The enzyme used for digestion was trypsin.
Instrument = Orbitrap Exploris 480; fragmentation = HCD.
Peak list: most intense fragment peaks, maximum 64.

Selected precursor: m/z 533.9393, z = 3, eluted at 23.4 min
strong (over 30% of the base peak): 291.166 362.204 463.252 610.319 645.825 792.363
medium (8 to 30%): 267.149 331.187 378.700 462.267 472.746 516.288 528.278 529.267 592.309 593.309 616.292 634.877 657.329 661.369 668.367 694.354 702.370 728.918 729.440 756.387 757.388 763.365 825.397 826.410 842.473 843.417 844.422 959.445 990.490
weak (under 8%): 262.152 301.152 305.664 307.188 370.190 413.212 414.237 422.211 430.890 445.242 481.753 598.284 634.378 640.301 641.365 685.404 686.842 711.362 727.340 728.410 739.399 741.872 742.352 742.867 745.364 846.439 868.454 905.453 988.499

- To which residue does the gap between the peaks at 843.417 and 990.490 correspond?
  gap=147.073; residue=phenylalanine (F); residue mass=147.068

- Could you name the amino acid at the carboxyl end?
  Lysine (K).

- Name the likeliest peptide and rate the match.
  VQKGDIDSFFTASGK
Match confidence: 99%
Not ruled out: none

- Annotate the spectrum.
  y6	610.319
y5	463.252
y3	291.166
y4	362.204
y7	757.388
y8	844.422
b8	843.417
b9	990.490
b5	528.278
b7	756.387
b7^2	378.700
y6-H2O	592.309
y9	959.445
y13^2	686.842
b8^2	422.211
y14-NH3^2	742.352
b6	641.365
int KGD	301.152
int KGDI	414.237
y14-H2O^2	741.872
b8-H2O^2	413.212
y6^2	305.664
y5-H2O	445.242

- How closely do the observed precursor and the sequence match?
  The expected m/z is 533.9386, making the error +1.3 ppm.

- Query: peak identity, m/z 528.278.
  The peak at m/z 528.278 is the ion b5, which here means the first 5 residues (VQKGD), charge 1+.

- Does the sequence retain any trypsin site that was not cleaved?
  Number missed: 1, directly after K3.

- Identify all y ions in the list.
  y3, y4, y5, y6, y7, y8, y9 and y13.